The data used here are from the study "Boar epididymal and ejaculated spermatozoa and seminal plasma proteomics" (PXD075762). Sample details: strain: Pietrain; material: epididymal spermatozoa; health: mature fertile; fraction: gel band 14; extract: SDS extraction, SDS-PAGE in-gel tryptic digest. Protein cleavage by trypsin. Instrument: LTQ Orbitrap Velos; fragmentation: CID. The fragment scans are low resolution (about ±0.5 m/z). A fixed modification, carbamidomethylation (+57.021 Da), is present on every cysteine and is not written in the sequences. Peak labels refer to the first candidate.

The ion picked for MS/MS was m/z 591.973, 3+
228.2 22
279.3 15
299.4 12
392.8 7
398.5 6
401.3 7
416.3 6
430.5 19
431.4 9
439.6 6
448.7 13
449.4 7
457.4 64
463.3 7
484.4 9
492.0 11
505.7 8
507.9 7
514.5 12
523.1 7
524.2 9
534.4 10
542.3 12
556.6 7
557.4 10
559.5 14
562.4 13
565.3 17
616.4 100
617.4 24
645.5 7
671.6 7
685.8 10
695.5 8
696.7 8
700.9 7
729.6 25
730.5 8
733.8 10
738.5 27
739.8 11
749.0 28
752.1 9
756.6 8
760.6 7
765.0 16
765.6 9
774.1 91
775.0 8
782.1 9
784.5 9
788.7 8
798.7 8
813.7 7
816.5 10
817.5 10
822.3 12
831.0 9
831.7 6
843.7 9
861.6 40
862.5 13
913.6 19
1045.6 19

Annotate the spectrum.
{"228.2": "b2", "299.4": "b3", "430.5": "y4", "457.4": "y9++", "507.9": "y10++", "514.5": "b10-H2O++", "559.5": "y5", "565.3": "y11++", "616.4": "y6", "617.4": "y6 iso1", "645.5": "b6", "729.6": "y7", "730.5": "y7 iso1", "738.5": "y14++", "760.6": "b7", "774.1": "y15++", "816.5": "y8", "831.0": "y16++", "861.6": "b8", "862.5": "b8 iso1", "913.6": "y9", "1045.6": "b10"}

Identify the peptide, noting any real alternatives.
LNAFKADTPSLGEGPEK
Assignment confidence: near certain, 99%

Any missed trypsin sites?
1, C-terminal to K5.